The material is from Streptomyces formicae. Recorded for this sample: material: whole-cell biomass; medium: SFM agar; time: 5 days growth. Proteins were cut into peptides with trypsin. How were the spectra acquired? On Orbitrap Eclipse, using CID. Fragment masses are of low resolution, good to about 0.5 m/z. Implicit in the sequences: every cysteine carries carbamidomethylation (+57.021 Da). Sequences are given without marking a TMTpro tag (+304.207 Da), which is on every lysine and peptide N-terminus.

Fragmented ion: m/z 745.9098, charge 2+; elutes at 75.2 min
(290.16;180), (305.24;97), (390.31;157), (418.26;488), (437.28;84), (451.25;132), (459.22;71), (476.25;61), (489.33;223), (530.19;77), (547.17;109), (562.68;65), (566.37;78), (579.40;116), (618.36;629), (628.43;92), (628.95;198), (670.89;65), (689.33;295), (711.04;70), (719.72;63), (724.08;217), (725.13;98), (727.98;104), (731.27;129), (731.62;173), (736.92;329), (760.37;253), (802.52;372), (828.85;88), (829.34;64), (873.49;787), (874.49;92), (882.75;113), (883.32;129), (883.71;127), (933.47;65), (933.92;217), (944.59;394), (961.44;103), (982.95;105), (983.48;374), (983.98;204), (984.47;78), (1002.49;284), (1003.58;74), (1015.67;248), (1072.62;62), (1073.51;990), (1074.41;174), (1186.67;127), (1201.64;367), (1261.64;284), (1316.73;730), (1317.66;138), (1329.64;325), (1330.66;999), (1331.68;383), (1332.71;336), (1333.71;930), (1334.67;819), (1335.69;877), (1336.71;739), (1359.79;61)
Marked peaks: 290.16 y2 | 476.25 y4 | 547.17 y5 | 689.33 y7 | 760.37 y8 | 873.49 y9 | 437.28 y9^2+ | 1002.49 y10 | 1073.51 y11 | 418.26 b1 | 489.33 b2 | 731.62 b4 | 802.52 b5 | 944.59 b7 | 1015.67 b8 | 1072.62 b9 | 1201.64 b10 | 1316.73 b11 | 459.22 y4-NH3 | 530.19 y5-NH3 | 390.31 a1 | 618.36 b3 or y6 | 736.92 precursor-H2O^2+ | 874.49 y9 13C | 1003.58 y10 13C | 1074.41 y11 13C | 1317.66 b11 13C
Rank 1: LAELAAAAGEDR
Confidence: 99%
Next best: n/a
Modified residues: only the fixed ones | Molecular formula: C57[13C]7H108N16[15N]2O22 | Calculated mass: 1489.8061 Da | Precursor mass error: -0.7 ppm | Share of listed intensity explained: 46% | Backbone bonds with an ion: 10 of 11 | Order not shown by the fragments: none